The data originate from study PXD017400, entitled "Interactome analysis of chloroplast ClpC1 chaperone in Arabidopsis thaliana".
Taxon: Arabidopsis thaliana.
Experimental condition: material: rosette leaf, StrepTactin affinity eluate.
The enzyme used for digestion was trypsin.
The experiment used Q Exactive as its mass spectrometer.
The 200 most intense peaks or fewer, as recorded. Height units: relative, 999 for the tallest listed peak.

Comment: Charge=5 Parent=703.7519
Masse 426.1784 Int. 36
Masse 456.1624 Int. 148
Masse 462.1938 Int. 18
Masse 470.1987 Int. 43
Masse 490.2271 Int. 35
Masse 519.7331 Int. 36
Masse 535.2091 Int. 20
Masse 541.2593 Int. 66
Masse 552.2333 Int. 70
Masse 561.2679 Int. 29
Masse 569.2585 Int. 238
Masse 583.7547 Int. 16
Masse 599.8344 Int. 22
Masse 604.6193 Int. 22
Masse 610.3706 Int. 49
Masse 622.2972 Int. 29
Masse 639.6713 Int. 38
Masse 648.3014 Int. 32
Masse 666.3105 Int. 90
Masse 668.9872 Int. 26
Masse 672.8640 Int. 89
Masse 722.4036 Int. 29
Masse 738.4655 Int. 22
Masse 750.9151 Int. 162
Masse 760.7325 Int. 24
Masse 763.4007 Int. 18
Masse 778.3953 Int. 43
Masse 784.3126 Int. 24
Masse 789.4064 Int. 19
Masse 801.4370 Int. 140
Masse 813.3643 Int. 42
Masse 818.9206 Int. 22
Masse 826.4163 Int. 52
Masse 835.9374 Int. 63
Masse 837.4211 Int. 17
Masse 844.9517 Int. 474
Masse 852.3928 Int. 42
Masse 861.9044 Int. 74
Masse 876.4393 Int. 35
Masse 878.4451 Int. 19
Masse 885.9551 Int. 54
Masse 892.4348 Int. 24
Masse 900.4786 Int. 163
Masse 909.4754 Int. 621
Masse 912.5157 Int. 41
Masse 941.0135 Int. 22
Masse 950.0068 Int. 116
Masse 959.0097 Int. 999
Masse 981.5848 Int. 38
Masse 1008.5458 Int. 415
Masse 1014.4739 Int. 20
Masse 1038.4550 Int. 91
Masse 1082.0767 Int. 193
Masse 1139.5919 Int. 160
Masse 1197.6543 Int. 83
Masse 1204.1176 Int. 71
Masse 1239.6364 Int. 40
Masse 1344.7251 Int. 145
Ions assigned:
541.2593 a5
552.2333 b5-17
569.2585 b5
610.3706 y6
639.6713 y18^3+
648.3014 b6-18
666.3105 b6
672.8640 y12^2+
722.4036 y13^2+
738.4655 y7
750.9151 y14^2+
801.4370 y15^2+
844.9517 y16^2+
852.3928 b7
900.4786 y17-18^2+
909.4754 y17^2+
950.0068 y18-18^2+
959.0097 y18^2+
981.5848 y9
1008.5458 y19^2+
1038.4550 b9
1082.0767 y20^2+
1139.5919 y21^2+
1197.6543 y11
1344.7251 y12
Candidate sequences:
#1 NPEDIPWGEAGADFVVESTGVFTDKDKAAAHLK (0.99)
PTMs: none
Intensity explained: 79%
Backbone bonds with an ion: 18 of 32
Order taken from the database: N1-I5, G8-E9, A10-A12, T23-D24, K25-D26, A28-K33